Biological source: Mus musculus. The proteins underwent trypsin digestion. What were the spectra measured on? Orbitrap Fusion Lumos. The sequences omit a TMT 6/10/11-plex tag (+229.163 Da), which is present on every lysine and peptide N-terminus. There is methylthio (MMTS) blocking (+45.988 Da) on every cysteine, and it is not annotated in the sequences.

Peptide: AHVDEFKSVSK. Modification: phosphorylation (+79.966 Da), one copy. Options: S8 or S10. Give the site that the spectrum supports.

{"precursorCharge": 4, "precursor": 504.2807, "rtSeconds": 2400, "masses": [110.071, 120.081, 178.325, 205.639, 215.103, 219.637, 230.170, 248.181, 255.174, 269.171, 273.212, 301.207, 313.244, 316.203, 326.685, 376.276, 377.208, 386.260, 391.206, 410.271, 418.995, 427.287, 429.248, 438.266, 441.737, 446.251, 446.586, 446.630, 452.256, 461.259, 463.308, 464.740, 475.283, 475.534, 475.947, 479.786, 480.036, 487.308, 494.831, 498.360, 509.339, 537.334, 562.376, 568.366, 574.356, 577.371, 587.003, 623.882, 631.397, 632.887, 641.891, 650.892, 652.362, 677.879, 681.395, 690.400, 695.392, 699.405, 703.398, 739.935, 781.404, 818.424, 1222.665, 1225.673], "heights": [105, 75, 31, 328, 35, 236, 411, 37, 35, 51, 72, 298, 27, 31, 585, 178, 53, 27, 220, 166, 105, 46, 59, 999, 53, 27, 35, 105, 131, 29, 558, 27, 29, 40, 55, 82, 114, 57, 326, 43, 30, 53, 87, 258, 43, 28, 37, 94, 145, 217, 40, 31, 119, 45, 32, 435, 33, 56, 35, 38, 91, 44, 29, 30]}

The modification is located at S8, i.e. AHVDEFKS[+79.9663]VSK. S8 fits y2 at 463.308 and y3 at 562.376; the alternative, S10, fails to.

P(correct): 0.99
Assigned peaks: 376.276: y1 | 463.308: y2 | 562.376: y3 | 301.207: b1 | 438.266: b2 | 219.637: b2++ | 537.334: b3 | 269.171: b3++ | 652.362: b4 | 326.685: b4++ | 781.404: b5 | 391.206: b5++ | 464.740: b6++ | 429.248: b7+++ | 631.397: y4-H3PO4 | 316.203: y4-H3PO4++ | 494.831: y5-H3PO4++ | 568.366: y6-H3PO4++ | 632.887: y7-H3PO4++ | 690.400: y8-H3PO4++ | 739.935: y9-H3PO4++ | 677.879: b8-H3PO4++ | 273.212: a1 | 410.271: a2 | 509.339: a3 | 479.786: parent-H3PO4++++ | 215.103: int. VD | 110.071: imm(H) | 120.081: imm(F) | 230.170: tag ion | 480.036: parent-H3PO4++++ iso1